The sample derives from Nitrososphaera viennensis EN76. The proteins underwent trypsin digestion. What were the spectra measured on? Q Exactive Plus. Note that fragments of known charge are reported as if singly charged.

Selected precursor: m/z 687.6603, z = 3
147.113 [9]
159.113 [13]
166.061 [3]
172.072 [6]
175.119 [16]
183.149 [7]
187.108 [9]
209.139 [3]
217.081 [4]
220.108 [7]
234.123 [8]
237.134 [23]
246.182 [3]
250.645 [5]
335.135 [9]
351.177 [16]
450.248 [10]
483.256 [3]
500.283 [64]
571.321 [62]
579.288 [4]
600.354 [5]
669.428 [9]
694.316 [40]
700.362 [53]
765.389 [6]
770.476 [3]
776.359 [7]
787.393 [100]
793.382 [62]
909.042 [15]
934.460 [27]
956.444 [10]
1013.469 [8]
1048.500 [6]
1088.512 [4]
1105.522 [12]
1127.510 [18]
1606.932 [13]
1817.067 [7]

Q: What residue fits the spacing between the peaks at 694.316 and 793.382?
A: A difference of 99.066 is observed; it matches valine (V), residue mass 99.068.

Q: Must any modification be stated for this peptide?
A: The answer is no.

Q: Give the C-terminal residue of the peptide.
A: R, that is, arginine.

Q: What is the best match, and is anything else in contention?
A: VHNVEDVYGNFSEAPVER (confidence 99%)

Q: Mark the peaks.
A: y_7 787.393; y_4 500.283; y_5 571.321; b_7 793.382; y_6 700.362; b_6 694.316; y_8 934.460; b_2 237.134; b_10 1127.510; y_1 175.119; b_3 351.177; y_10 1105.522; b_4 450.248; b_8 956.444; int YGN 335.135; b_9 1013.469; b_7-NH3 776.359; y_9 1048.500; int GN 172.072; a_7 765.389; y_4^2 250.645; b_5 579.288; int SE 217.081; a_2 209.139; y_4-NH3 483.256

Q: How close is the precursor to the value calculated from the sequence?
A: The calculated m/z comes out at 687.6606, for an error of -0.4 ppm.

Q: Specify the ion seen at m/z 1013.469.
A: The ion b_9 accounts for m/z 1013.469: the first 9 residues (VHNVEDVYG), charge 1+.